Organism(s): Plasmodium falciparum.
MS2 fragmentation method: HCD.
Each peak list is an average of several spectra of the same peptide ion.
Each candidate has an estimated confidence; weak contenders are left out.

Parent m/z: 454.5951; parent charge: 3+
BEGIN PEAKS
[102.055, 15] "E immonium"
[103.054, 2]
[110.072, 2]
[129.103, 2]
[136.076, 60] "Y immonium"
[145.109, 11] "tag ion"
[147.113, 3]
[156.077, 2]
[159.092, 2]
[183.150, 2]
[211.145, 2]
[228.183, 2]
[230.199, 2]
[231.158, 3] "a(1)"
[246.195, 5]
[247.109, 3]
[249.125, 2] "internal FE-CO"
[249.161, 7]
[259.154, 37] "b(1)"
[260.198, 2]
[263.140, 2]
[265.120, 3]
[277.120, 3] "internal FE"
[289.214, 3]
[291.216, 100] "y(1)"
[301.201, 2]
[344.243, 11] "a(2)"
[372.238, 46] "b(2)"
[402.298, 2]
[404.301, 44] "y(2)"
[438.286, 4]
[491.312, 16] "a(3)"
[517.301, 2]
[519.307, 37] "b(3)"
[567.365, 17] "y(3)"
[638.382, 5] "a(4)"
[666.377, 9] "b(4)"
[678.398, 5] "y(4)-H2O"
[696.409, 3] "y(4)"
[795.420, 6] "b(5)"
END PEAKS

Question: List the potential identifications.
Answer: (itraq4)-NIFFEYIK(itraq4) [0.99]